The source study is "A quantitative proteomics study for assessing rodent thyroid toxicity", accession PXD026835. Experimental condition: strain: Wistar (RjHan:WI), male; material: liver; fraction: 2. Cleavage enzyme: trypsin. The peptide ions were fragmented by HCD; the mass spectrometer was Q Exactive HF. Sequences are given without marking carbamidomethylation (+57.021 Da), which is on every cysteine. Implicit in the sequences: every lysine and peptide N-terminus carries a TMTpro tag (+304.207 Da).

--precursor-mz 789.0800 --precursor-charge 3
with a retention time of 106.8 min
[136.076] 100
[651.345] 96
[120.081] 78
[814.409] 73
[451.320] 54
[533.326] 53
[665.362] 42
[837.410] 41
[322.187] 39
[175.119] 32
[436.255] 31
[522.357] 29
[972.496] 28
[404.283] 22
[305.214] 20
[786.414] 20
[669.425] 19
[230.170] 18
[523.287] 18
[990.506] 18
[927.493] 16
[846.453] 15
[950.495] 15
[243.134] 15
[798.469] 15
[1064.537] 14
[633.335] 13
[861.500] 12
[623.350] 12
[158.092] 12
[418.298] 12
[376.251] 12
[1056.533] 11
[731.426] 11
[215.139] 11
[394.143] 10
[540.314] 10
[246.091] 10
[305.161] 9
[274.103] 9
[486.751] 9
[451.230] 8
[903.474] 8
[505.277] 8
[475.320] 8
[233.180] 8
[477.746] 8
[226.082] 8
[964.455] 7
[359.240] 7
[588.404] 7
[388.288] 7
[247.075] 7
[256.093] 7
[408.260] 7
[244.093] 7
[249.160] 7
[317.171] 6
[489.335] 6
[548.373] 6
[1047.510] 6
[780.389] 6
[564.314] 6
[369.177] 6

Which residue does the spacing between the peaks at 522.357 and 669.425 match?
Gap of 147.068 observed, consistent with residue mass 147.068 for phenylalanine (F).

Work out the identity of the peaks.
451.320 is y1 | 522.357 is y2 | 669.425 is y3 | 798.469 is y4 | 404.283 is b1 | 533.326 is b2 | 731.426 is b4 | 846.453 is b5 | 903.474 is b6 | 990.506 is b7 | 972.496 is b7-H2O | 256.093 is internal TDG-H2O | 274.103 is internal TDG | 394.143 is internal FMD | 120.081 is imm(F) | 305.214 is tag ion

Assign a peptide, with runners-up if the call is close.
VEPTDGSFMDAIEFAK 99%
Probably mixed in: MSQYLENMNIGDTIEFR (3+, m/z 789.06): 175.119 is y1 | 322.187 is y2 | 451.230 is y3 | 523.287 is b2 | 564.314 is y4 | 651.345 is b3 | 665.362 is y5 | 780.389 is y6 | 814.409 is b4 | 837.410 is y7 | 927.493 is b5 | 950.495 is y8 | 1056.533 is b6 | 1064.537 is y9